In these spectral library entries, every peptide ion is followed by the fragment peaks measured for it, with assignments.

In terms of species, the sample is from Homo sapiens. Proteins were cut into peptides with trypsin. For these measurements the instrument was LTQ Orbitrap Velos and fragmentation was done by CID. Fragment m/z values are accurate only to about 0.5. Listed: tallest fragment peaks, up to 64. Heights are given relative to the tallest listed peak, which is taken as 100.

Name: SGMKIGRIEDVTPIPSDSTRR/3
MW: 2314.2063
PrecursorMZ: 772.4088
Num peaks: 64
260.29 32 y4(2+)
317.89 15 y5(2+)
409.93 53 y7(2+)
501.36 13 y4-H2O
514.88 39 y9(2+)
519.41 24 y4
544.56 28 b10(2+)
565.57 16 y10(2+)
580.08 14
593.95 15 b11(2+)
600.56 11 y16(3+)
606.02 34 y11-H2O(2+)
606.99 12
615.04 100 y11(2+)
616.15 16
626.32 12
630.49 16
644.56 45 b12(2+)
669.71 13
670.78 21
672.59 13 y12(2+)
679.66 13
683.87 19 b13-H2O(2+)
684.59 14
692.84 25 b13(2+)
693.66 17
721.46 14 y6
722.78 11
723.62 14
736.58 11
738.49 19
740.78 22
742.14 14
745.74 12
746.90 14
782.43 13
783.51 15
800.41 63 y7-H2O
801.45 40 y7-H2O M+1
802.52 11
818.47 45 y7
819.45 14 y7 M+1
843.54 11 b8
854.44 13
899.18 37 b17(2+)
900.08 16
914.55 14 y8-NH3
926.68 15
943.72 11
992.77 12
1010.52 22 y9-H2O
1011.62 19
1028.51 17 y9
1062.23 11 b20-H2O(2+)
1071.16 22 b20(2+)
1087.54 91 b10
1088.56 34 b10 M+1
1089.58 15
1186.64 11 b11
1187.62 11
1269.65 12 b12-H2O
1497.75 12 b14
1796.95 18 b17
1797.90 17 b17 M+1
Estimated confidence: very strong, 99%